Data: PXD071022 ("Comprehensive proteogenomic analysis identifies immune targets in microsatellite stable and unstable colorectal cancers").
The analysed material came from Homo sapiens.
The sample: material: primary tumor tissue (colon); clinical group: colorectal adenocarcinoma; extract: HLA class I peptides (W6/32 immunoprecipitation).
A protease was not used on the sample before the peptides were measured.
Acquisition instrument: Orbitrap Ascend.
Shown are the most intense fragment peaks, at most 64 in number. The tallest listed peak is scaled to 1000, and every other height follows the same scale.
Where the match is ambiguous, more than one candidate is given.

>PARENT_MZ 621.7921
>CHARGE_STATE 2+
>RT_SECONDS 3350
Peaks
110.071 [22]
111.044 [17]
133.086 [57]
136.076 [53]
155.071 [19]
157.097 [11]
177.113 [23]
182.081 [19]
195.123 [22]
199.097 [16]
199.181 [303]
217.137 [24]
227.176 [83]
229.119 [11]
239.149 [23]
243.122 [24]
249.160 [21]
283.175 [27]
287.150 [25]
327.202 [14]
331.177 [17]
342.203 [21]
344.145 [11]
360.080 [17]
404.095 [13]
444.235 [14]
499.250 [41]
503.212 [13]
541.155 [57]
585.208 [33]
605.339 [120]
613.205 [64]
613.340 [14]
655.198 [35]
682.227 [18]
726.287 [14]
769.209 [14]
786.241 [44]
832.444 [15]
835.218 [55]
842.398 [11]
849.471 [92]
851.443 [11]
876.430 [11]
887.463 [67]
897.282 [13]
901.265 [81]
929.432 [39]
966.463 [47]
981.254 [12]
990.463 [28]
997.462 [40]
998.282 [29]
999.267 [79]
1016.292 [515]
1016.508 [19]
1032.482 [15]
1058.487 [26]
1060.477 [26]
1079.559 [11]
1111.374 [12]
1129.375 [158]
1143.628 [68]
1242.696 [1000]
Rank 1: SPDGTRVYNSF (confidence 0.60)
Fragment matches:
Imm-Y: 136.076
a2: 157.097
b8: 876.430
b9: 990.463
y9: 1058.487
b10-NH3: 1060.477